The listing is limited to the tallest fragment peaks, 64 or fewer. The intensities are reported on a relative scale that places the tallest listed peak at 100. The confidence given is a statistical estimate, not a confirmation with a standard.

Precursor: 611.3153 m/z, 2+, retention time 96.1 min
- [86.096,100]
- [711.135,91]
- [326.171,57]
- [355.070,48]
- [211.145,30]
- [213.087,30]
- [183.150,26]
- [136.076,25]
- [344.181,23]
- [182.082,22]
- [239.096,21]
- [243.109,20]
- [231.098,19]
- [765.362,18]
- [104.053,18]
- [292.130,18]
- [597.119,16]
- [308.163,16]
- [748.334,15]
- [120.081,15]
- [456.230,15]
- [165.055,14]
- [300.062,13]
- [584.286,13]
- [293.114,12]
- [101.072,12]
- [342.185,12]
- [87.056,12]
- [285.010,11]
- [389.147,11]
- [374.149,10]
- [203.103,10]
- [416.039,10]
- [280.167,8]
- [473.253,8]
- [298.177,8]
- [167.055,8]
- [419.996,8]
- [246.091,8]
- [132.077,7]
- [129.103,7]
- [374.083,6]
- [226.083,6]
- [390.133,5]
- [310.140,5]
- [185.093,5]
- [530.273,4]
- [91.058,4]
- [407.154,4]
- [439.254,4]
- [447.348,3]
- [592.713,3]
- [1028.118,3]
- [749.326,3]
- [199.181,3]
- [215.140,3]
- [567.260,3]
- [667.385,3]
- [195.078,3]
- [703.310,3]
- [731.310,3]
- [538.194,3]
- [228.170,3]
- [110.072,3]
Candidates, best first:
1. ETILPIMNQY [99%]
Calculated mass: 1220.6111 Da; Precursor mass error: +4.0 ppm; Intensity explained: 49%; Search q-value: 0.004; From protein: Mitochondrial Rho GTPase 1 (RHOT1, Q8IXI2); Position in protein: 129-138; Neutral mass: 1220.616 Da; Stretches of unproven order: E1-T2, P5-N8
Fragment annotation: 86.096 Imm-L/I, 87.056 Imm-N, 101.072 Imm-Q, 104.053 Imm-M, 136.076 Imm-Y, 182.082 y1, 203.103 a2, 213.087 b2-H2O, 231.098 b2, 292.130 y2-H2O, 293.114 y2-NH3, 310.140 y2, 326.171 b3-H2O, 342.185 int PIM, 344.181 b3, 374.149 int MNQ, 407.154 y3-NH3, 439.254 b4-H2O, 456.230 int PIMN, 538.194 y4-NH3, 584.286 int PIMNQ, 748.334 y6-NH3, 765.362 y6

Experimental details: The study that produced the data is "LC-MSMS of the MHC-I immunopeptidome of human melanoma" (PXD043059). This sample is of Homo sapiens origin. Experimental condition: extract: MHC class I immunoprecipitated peptides. Digestion enzyme: none used. Measured on orbitrap.